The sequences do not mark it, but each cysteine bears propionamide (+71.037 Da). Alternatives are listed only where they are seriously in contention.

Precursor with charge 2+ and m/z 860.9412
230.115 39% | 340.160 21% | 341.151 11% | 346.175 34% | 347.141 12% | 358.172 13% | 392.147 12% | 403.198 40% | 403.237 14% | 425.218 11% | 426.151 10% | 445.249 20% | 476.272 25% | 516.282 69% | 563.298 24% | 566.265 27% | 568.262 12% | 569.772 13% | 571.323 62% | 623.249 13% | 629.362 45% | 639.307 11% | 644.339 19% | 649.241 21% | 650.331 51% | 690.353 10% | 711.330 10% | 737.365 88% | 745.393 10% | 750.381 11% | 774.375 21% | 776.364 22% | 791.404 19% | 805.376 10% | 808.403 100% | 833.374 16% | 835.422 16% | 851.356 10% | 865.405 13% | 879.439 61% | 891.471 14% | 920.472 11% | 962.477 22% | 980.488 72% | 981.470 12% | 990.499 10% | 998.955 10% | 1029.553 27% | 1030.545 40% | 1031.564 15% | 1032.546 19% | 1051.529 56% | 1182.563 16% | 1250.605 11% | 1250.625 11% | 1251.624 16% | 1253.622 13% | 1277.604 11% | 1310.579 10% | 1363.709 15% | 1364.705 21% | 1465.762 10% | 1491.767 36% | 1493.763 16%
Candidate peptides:
1. YGLPVNFQAM(ox)LLQPN (prob. 85%)
Mods: oxidation on M10; Formula: C79H121N19O22S; Intensity explained: 16%; Bond coverage: 6 of 14; Protein match: V-type proton ATPase subunit C 1 (ATP6V1C1, P21283); Residues: 310-324; Species: Homo sapiens; Neutral mass: 1719.868 Da; Termini: one end was not made by the enzyme
Assigned peaks:
230.115	y(2)
340.160	y(3)-H2O
358.172	y(3)
644.339	b(6)
774.375	b(7)-NH3
791.404	b(7)
990.499	b(9)
1250.625	b(11)
1251.624	b(11) M+1
1363.709	b(12)
1364.705	b(12) M+1
1491.767	b(13)

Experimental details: Organism(s): Homo sapiens. Recorded for this sample: material: cerebral cortex; clinical group: chronic traumatic encephalopathy; extract: sarkosyl-insoluble fraction. For digestion, trypsin was used. These spectra were measured on timsTOF Pro.